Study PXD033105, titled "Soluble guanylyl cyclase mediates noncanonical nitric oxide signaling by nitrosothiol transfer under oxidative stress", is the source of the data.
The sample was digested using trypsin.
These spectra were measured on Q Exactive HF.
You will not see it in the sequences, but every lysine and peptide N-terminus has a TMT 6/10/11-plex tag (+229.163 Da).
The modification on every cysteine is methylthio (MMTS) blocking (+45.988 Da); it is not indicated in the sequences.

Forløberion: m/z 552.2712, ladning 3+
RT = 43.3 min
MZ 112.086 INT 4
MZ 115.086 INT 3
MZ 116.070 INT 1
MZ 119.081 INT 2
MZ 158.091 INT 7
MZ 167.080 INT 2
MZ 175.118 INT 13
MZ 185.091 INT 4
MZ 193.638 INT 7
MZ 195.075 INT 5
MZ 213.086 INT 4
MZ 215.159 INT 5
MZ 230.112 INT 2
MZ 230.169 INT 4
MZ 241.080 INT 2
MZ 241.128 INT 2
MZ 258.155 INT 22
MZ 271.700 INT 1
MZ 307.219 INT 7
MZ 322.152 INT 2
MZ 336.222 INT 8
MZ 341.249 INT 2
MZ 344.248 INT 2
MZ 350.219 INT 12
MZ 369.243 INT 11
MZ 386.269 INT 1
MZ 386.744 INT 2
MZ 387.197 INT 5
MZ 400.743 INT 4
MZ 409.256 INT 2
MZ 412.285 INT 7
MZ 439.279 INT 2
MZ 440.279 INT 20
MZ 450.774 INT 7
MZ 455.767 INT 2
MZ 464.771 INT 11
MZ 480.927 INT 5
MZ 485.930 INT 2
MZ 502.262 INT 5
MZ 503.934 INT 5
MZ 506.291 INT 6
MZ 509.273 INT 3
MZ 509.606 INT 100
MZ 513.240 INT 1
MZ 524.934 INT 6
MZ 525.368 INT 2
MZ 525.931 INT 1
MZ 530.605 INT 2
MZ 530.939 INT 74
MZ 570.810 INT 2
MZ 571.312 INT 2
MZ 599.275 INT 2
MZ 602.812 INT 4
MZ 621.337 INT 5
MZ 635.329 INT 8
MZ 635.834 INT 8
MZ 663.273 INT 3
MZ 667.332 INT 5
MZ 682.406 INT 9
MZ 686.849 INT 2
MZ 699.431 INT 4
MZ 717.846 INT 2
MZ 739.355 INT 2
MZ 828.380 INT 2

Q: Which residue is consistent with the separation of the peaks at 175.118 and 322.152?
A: The two peaks differ by 147.034; this matches methionine (M) with oxidation, residue mass 147.035.

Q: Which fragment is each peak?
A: 175.12 = y1 | 322.15 = y2 | 386.27 = b1 | 193.64 = b1(2+) | 699.43 = b4 | 350.22 = b4(2+) | 400.74 = b5(2+) | 464.77 = b6(2+) | 602.81 = b8(2+) | 667.33 = b9(2+) | 158.09 = y1-NH3 | 258.16 = y2-CH4SO | 387.20 = y3-CH4SO | 663.27 = y5-CH4SO | 440.28 = b2-NH3 | 682.41 = b4-NH3 | 455.77 = b6-H2O(2+) | 530.94 = parent-CH4SO(3+) | 112.09 = imm R-NH3 | 230.17 = intact tag

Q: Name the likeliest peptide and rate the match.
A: RALETQM(ox)EEM(ox)R - confident, 99%

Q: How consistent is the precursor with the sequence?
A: Calculated m/z: 552.2745; error: -6.0 ppm.